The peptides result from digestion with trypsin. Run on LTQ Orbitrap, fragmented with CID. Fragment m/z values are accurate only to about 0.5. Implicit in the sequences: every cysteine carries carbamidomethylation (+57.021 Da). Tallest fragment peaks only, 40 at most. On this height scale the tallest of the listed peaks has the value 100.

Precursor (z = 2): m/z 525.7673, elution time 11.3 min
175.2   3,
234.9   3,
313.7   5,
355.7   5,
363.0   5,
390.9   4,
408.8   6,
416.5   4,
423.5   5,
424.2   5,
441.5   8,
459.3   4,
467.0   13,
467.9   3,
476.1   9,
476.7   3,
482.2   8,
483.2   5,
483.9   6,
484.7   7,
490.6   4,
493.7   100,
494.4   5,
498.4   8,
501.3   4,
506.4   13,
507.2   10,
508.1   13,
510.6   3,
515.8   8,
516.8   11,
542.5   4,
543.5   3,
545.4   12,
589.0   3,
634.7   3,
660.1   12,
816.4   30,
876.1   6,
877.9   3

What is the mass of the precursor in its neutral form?
The neutral mass is 1049.520 Da, from (m/z − 1.00728) × 2.

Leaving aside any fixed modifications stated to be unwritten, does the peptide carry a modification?
Reportable modification: yes; oxidation on M2.

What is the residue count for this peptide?
Its length is 9 residues.

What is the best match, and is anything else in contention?
1. SM[+15.9949]GVDEKLR (firm)

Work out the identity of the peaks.
816.4 [y7], 506.4 [b5], 660.1 [y5], 545.4 [y4], 516.8 [p-18^2], 482.2 [y8^2], 408.8 [y7^2], 390.9 [b4], 175.2 [y1], 234.9 [b2]

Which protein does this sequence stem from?
GTPase Obg (obg, A0A2T5IKC8), residues 406 to 414.

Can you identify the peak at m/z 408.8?
What appears at m/z 408.8 is y7^2, namely the last 7 residues (GVDEKLR), charge 2+.